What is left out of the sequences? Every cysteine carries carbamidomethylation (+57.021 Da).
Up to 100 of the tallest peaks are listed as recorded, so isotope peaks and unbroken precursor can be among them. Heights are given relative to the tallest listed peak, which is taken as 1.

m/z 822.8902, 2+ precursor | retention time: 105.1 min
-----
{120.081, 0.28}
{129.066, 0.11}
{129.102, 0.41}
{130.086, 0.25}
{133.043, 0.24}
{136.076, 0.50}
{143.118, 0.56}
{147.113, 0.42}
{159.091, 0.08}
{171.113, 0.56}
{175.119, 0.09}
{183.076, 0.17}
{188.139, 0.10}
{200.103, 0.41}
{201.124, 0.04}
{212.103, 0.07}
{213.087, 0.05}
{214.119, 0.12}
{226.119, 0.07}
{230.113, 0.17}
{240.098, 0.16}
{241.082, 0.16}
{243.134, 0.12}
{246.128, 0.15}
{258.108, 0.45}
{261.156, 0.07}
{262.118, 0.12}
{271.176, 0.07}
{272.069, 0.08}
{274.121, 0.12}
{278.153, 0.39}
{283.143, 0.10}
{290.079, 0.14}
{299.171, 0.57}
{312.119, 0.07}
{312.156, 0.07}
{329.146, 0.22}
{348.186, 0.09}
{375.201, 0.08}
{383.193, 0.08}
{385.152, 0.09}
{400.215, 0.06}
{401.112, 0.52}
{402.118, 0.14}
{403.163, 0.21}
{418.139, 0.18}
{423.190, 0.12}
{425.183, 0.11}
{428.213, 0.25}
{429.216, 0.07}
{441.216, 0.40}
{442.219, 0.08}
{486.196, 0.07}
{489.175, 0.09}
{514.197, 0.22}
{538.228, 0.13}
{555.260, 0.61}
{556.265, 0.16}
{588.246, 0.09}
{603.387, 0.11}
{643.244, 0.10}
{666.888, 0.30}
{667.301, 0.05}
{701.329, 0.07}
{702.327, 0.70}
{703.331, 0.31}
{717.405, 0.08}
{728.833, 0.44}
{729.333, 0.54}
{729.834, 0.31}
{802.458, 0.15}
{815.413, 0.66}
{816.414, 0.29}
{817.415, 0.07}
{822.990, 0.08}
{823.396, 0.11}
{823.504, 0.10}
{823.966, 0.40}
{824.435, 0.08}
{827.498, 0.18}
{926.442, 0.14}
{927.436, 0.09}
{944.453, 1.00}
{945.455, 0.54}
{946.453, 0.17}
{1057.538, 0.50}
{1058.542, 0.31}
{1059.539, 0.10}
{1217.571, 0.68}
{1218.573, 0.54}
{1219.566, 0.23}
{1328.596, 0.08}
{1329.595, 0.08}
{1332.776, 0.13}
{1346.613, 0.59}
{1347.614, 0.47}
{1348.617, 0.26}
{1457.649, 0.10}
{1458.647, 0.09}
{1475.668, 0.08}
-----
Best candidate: VAQECIELFNYMK (99%)
PTMs: only the fixed ones
Theoretical neutral mass: 1643.7688 Da
Bond coverage: 11 of 12
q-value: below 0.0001
Protein match: ADF-H domain-containing protein (NEMVEDRAFT_v1g204136, A7RYT0)
Protein positions: 17-29
Organism: Nematostella vectensis
Neutral mass: 1643.766 Da
Peak labels: y7 at 944.45 | y5 at 702.33 | y9 at 1217.57 | y6 at 815.41 | y4 at 555.26 | y10 at 1346.61 | b3 at 299.17 | b2 at 171.11 | a2 at 143.12 | y11-NH3^2 at 729.33 | y7+i at 945.46 | y9+i at 1218.57 | immonium Y at 136.08 | y8 at 1057.54 | y10+i at 1347.61 | int. QE at 258.11 | y11-H2O^2 at 728.83 | y1 at 147.11 | y1-H2O at 129.10 | int. AQ at 200.10 | y3 at 441.22 | y2 at 278.15 | y8+i at 1058.54 | y11-NH3^2+i at 729.83 | y5+i at 703.33 | y6+i at 816.41 | immonium F at 120.08 | y10+2i at 1348.62 | b4 at 428.21 | y1-NH3 at 130.09 | immonium C(cam) at 133.04 | y9+2i at 1219.57 | int. AQE at 329.15 | int. ECI at 403.16 | int. QEC at 418.14 | int. QE-CO at 230.11 | y7+2i at 946.45 | y4+i at 556.27 | int. QE-H2O at 240.10 | int. CI-CO at 246.13 | int. EC at 290.08 | y4-NH3 at 538.23 | int. FN at 262.12 | int. CI at 274.12 | int. IE at 243.13 | int. FNY at 425.18 | y11-NH3 at 1457.65 | y8+2i at 1059.54 | int. ECI-H2O at 385.15 | b5 at 588.25 | int. AQEC at 489.18 | y11-NH3+i at 1458.65 | y3+i at 442.22 | y10-NH3 at 1329.60 | y10-H2O at 1328.60 | int. LFN at 375.20 | int. EC-H2O at 272.07 | a3 at 271.18 | b4+i at 429.22 | b6 at 701.33 | y6+2i at 817.42

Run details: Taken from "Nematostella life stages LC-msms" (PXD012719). The sample originates from Nematostella vectensis. Digested with trypsin. Instrument and fragmentation method: Q Exactive, HCD.